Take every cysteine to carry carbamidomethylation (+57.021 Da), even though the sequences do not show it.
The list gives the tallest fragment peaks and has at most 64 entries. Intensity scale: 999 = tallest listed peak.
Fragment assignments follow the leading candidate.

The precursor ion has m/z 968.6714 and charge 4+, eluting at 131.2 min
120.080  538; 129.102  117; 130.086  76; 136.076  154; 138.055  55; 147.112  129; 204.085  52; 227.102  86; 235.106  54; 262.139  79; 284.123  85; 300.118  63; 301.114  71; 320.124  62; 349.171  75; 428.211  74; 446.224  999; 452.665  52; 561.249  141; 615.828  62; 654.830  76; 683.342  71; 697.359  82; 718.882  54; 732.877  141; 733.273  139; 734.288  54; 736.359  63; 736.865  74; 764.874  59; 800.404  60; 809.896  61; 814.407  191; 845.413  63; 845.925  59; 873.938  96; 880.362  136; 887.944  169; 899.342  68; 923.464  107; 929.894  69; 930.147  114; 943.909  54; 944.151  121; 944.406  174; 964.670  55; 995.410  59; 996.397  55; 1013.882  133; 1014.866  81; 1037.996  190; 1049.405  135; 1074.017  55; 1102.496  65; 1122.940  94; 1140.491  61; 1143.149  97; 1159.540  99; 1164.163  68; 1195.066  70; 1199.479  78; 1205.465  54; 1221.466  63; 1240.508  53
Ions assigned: 120.080 Imm-F; 129.102 a2; 130.086 y1-NH3; 136.076 Imm-Y; 147.112 y1; 227.102 PE internal; 235.106 YA internal; 262.139 y2; 284.123 GPE internal; 300.118 DPS internal; 301.114 AGGD internal; 320.124 GFD internal; 349.171 y3; 428.211 y4-H2O; 446.224 y4; 561.249 y5; 615.828 b11^2; 697.359 b7; 732.877 b13^2; 733.273 y13-H2O^2; 814.407 b14^2; 880.362 y8; 887.944 b15^2; 899.342 y17^2; 923.464 b16^2; 943.909 y35^4; 944.151 y35^4 M+1; 944.406 y35^4 M+2; 995.410 y9; 1013.882 y20^2; 1037.996 b19^2; 1049.405 y21^2; 1122.940 y22^2; 1159.540 b22^2; 1195.066 b23^2; 1199.479 y11
Candidates:
  VGPEADKYRLTYAYFAGGDAGDAFDGFDFGDDPSDK with a sodium ion in place of a proton (+21.982 Da) (unlocalised) (toss-up, 40%)

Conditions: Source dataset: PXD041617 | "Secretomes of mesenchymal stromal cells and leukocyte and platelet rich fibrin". The sample was sourced from Homo sapiens. The sample: material: L-PRF conditioned medium; extract: conditioned medium, 3 kDa ultrafiltration. Digestion protease: trypsin. Acquired on LTQ Orbitrap Elite with HCD.